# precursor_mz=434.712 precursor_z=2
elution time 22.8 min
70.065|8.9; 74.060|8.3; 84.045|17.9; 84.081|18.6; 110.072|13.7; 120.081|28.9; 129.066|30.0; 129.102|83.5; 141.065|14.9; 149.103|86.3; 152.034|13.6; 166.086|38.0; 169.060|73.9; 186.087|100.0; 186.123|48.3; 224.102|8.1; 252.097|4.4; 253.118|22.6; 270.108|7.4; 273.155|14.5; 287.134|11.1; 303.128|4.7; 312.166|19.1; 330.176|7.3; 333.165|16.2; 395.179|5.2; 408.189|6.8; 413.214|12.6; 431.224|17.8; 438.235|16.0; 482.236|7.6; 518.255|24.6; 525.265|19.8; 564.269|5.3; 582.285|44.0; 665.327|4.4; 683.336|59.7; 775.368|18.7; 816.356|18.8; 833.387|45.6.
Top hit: GQTGSGKSF
Match confidence: confident, 99%
Mods: none
Calculated mass: 867.4086 Da
Share of listed intensity explained: 56%
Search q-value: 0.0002
Order not fixed by the main ion series: G1-Q2, G6-K7
Explained peaks: 166.09 = y1, 253.12 = y2, 438.24 = y4, 525.27 = y5, 582.29 = y6, 683.34 = y7, 186.09 = b2, 287.13 = b3, 665.33 = y7-H2O, 333.17 = y7-H2O++, 169.06 = b2-NH3, 270.11 = b3-NH3, 186.12 = int GK, 273.16 = int SGK, 303.13 = int TGSG, 330.18 = int GSGK, 74.06 = Imm-T, 84.05 = Imm-Q-NH3, 84.08 = Imm-K-NH3, 120.08 = Imm-F

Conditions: The material is from Homo sapiens. The samples were not digested with a protease. Instrument | orbitrap.